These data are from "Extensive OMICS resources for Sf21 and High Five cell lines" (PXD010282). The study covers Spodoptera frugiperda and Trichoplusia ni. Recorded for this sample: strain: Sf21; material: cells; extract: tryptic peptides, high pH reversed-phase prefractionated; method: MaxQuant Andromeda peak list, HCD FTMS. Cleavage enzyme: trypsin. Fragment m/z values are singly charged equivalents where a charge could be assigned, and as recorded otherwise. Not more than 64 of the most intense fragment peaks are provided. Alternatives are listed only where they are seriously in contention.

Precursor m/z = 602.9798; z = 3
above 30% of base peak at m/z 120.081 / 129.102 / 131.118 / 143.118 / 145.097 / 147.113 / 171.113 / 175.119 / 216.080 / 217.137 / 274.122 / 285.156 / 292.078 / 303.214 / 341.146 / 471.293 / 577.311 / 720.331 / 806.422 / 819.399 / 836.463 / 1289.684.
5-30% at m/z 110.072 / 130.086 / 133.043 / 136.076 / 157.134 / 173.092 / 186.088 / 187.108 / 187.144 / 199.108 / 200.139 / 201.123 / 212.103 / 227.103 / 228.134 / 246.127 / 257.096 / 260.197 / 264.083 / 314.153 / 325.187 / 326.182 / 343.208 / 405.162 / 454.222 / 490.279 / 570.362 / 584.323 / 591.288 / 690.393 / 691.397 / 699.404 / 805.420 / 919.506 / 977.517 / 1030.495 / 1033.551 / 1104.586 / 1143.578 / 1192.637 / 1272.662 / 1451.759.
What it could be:
  LC(+57.02)MLPENLHEVPNLK - 0.99
Modified residues: carbamidomethylation on C2 | Molecular formula: C79H131N21O23S2 | Precursor mass error: +0.4 ppm | Cleavages seen: 10 of 14 | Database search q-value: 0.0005 | Measured neutral mass: 1805.918 Da | Order not shown by the fragments: L1-C2, E6-L8, P12-N13
Peak identities:
147.11  y(1)
260.20  y(2)
471.29  y(4)
570.36  y(5)
699.40  y(6)
836.46  y(7)
1192.64  y(10)
1289.68  y(11)
274.12  b(2)
405.16  b(3)
129.10  y(1)-H2O
130.09  y(1)-NH3
1272.66  y(11)-NH3
246.13  a(2)
325.19  internal PNL
341.15  internal PEN
591.29  internal PENLH
720.33  internal PENLHE
110.07  imm H
133.04  imm C(cam)